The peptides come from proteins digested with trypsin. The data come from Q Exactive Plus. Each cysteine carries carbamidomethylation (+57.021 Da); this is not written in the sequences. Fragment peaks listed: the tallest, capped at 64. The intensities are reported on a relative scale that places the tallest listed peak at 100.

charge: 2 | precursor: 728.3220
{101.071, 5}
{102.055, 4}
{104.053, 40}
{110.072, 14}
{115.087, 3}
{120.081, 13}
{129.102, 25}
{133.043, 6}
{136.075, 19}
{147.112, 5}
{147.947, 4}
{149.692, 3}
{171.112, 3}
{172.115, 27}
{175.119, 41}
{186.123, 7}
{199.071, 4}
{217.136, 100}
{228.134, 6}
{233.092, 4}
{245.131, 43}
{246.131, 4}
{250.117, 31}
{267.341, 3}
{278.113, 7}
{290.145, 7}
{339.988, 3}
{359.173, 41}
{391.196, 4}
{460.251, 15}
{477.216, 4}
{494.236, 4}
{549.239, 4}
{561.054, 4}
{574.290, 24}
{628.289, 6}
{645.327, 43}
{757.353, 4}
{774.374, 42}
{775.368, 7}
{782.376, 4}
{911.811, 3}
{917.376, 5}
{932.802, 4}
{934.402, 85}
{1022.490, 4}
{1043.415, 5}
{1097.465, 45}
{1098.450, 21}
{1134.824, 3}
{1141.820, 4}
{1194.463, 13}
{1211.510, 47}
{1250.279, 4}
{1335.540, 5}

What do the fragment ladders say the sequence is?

With m/z 728.3220 and charge 2+, the precursor has a neutral mass of 1454.629 Da.

y ladder, read from the C-terminal end, beginning with water plus a proton (19.018):
y1 175.119: +156.101 = R
y2 290.145: +115.026 = D
y4 460.251: +170.106 = possibly A + V, or G + L/I (order not shown)
y5 574.290: +114.039 = N
y6 645.327: +71.037 = A
y7 774.374: +129.047 = E
y8 934.402: +160.028 = C(+57.02)
y9 1097.465: +163.063 = Y
y10 1211.510: +114.045 = N
MH+ exceeds the last y ion by 244.13, corresponding to possibly F + P, or L/I + M (order not shown)

b ions, from the N-terminus, starting at a proton (1.007):
b2 245.131: +244.124 = possibly F + P, or L/I + M (order not shown)
b3 359.173: +114.042 = N

Sequence with mass gaps: <gap 244.124>NYCEAN<gap 170.106>DR.

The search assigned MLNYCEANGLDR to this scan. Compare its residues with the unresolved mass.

244.124 Da is ML, whose residues add up to 244.125.
170.106 Da is GL, whose residues add up to 170.106.
Whole peptide: calculated 1454.628 Da, measured 1454.629.

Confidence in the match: very high
Labelled peaks: y_1 at 175.119; y_2 at 290.145; y_4 at 460.251; y_5 at 574.290; y_6 at 645.327; y_7 at 774.374; y_8 at 934.402; y_9 at 1097.465; y_9^2 at 549.239; y_10 at 1211.510; b_2 at 245.131; b_3 at 359.173; y_7-17 at 757.353; y_8-17 at 917.376; a_2 at 217.136; internal GL at 171.112; internal LN at 228.134; internal NY-28 at 250.117; internal NY at 278.113; internal LNY at 391.196; Imm-E at 102.055; Imm-M at 104.053; Imm-C(cam) at 133.043; Imm-Y at 136.075